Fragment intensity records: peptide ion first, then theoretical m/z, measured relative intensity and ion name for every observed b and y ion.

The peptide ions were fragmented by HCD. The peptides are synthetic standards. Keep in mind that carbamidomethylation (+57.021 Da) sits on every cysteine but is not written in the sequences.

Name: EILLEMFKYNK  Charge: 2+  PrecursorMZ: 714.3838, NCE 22
#1 1281.655/11 "b(10)"
#2 1185.634/35 "y(9)"
#3 1167.612/12 "b(9)"
#4 1072.550/51 "y(8)"
#5 1004.549/5 "b(8)"
#6 959.466/70 "y(7)"
#7 876.454/9 "b(7)"
#8 830.423/41 "y(6)"
#9 729.385/11 "b(6)"
#10 699.382/30 "y(5)"
#11 649.862/13 "y(10)^2"
#12 598.345/21 "b(5)"
#13 593.320/100 "y(9)^2"
#14 552.314/14 "y(4)"
#15 536.778/17 "y(8)^2"
#16 480.236/2 "y(7)^2"
#17 469.302/17 "b(4)"
#18 424.219/27 "y(3)"
#19 356.218/61 "b(3)"
#20 261.156/14 "y(2)"
#21 243.134/59 "b(2)"
#22 147.113/14 "y(1)"

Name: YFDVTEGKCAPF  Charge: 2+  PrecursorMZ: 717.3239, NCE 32
#1 1171.509/10 "b(10)"
#2 1123.509/12 "y(10)"
#3 1100.472/7 "b(9)"
#4 1008.482/9 "y(9)"
#5 909.413/23 "y(8)"
#6 812.346/2 "b(7)"
#7 808.366/9 "y(7)"
#8 755.325/2 "b(6)"
#9 679.323/13 "y(6)"
#10 626.282/4 "b(5)"
#11 622.302/4 "y(5)"
#12 525.234/3 "b(4)"
#13 494.207/2 "y(4)"
#14 455.210/2 "y(8)^2"
#15 426.166/77 "b(3)"
#16 334.176/7 "y(3)"
#17 311.139/28 "b(2)"
#18 263.139/100 "y(2)"
#19 166.086/4 "y(1)"

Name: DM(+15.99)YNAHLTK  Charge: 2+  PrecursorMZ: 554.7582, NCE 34
#1 962.404/12 "b(8)"
#2 846.447/100 "y(7)"
#3 748.272/11 "b(6)"
#4 683.383/45 "y(6)"
#5 569.341/25 "y(5)"
#6 498.303/31 "y(4)"
#7 423.727/9 "y(7)^2"
#8 361.245/20 "y(3)"
#9 263.070/78 "b(2)"
#10 248.160/50 "y(2)"
#11 147.113/95 "y(1)"

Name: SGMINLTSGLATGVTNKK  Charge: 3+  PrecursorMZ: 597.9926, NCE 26
#1 1176.658/5 "y(12)"
#2 1075.611/6 "y(11)"
#3 988.579/4 "y(10)"
#4 931.557/2 "y(9)"
#5 852.969/6 "y(17)^2"
#6 824.459/11 "y(16)^2"
#7 818.473/8 "y(8)"
#8 758.938/75 "y(15)^2"
#9 747.436/9 "y(7)"
#10 702.396/100 "y(14)^2"
#11 646.388/11 "y(6)"
#12 645.375/25 "y(13)^2"
#13 616.312/3 "b(6)"
#14 588.833/38 "y(12)^2"
#15 538.309/9 "y(11)^2"
#16 503.228/2 "b(5)"
#17 494.793/3 "y(10)^2"
#18 490.298/3 "y(4)"
#19 409.740/2 "y(8)^2"
#20 389.185/8 "b(4)"
#21 374.222/3 "y(7)^2"
#22 276.101/30 "b(3)"
#23 147.113/2 "y(1)"
#24 145.061/4 "b(2)"